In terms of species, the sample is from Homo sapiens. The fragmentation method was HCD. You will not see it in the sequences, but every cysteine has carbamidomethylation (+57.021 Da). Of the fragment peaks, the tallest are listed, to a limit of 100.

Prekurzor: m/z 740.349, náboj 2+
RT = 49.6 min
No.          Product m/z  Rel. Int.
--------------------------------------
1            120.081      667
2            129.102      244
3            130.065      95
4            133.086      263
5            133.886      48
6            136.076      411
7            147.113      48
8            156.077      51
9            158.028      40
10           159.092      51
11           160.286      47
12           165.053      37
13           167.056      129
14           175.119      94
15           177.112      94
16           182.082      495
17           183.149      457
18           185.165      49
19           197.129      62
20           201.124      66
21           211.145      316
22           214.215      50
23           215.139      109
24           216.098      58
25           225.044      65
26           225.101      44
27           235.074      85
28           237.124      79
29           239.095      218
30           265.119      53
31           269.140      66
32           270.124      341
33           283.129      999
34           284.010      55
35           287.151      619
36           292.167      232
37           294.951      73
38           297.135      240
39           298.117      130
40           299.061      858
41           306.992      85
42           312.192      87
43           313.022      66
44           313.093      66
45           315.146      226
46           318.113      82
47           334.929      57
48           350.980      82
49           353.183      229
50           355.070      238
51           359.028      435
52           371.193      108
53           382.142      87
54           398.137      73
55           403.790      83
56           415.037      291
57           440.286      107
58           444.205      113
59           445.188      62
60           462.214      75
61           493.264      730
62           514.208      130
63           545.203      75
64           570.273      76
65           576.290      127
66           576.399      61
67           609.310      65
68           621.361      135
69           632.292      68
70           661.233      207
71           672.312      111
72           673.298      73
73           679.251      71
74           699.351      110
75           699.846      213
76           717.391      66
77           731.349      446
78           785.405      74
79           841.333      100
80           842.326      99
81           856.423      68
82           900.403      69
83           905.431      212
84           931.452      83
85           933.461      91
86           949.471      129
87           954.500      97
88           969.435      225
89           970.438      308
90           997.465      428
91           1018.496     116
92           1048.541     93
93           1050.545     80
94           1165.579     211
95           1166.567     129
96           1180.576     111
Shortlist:
* QWFSM[Oxidation]YKPITY, probability 0.99
Modified residues: oxidation on M5 | Chemical formula: C72H98N14O18S | Theoretical neutral mass: 1478.6904 Da | Matched intensity: 41% | Organism: Homo sapiens | Residues the ladder does not order: Q1-W2, M5-Y6, P8-I9
Annotated peaks: 283.129 -> y2, 493.264 -> y4, 120.081 -> Imm-F, 287.151 -> a2, 182.082 -> y1, 731.349 -> prec-H2O^2+, 136.076 -> Imm-Y, 297.135 -> b2-H2O, 315.146 -> b2, 969.435 -> b7-H2O, 621.361 -> y5, 298.117 -> b2-NH3, 1018.496 -> y8, 444.205 -> b3-H2O, 440.286 -> internal-KPIT, 841.333 -> b6-H2O, 842.326 -> b6-NH3, 954.500 -> y8-CH4SO, 312.192 -> internal-PIT, 382.142 -> internal-FSM[Oxidation], 931.452 -> y7, 462.214 -> b3, 545.203 -> internal-FSM[Oxidation]Y, 398.137 -> internal-SM[Oxidation]Y, 679.251 -> b5-NH3, 445.188 -> b3-NH3, 265.119 -> y2-H2O, 159.092 -> Imm-W